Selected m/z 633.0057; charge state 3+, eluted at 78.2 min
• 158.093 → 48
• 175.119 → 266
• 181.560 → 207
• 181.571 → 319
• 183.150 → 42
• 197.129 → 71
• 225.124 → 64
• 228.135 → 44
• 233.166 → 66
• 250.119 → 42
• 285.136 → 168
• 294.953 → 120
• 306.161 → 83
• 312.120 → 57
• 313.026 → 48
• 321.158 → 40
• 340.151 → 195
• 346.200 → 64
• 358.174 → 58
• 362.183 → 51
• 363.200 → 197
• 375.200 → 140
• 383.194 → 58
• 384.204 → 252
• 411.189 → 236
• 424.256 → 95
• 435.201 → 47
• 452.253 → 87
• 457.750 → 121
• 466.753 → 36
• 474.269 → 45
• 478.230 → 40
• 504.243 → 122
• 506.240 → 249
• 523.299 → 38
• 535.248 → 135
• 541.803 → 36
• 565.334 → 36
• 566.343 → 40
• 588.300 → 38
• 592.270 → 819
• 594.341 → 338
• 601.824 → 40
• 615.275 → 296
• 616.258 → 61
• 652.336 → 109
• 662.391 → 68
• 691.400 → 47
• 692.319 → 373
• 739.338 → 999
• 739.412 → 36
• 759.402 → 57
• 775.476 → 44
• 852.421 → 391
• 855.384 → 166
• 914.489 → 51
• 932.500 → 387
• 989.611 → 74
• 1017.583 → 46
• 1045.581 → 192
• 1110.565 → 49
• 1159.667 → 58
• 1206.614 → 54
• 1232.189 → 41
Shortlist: {"FHVPLPPSGILFGGDTSR": "99%"}
Modified residues: none | Molecular formula: C88H133N23O24 | Cleavages seen: 12 of 17 | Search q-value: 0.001 | Order not shown by the fragments: F1-H2, P4-L5, P7-G9, T16-S17
Labelled peaks: y_7 = 739.34; y_6 = 592.27; y_8 = 852.42; b_9 = 932.50; b_5 = 594.34; y_1 = 175.12; b_3 = 384.20; y_3 = 363.20; b_10 = 1045.58; b_2 = 285.14; y_5 = 535.25; b_9-H2O^2 = 457.75; y_13^2 = 652.34; int. PPSGI = 452.25; int. VP = 197.13; b_6^2 = 346.20; y_12 = 1206.61; b_9-H2O = 914.49; y_1-NH3 = 158.09; b_6 = 691.40; a_10 = 1017.58; y_4 = 478.23; a_5 = 566.34; b_10^2 = 523.30; int. PPSGIL = 565.33; b_9^2 = 466.75

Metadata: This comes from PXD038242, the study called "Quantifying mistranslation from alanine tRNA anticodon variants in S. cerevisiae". The sample was obtained from Saccharomyces cerevisiae. Protease used: trypsin. Mass spectrometer: Orbitrap Eclipse. Fragmentation method: HCD.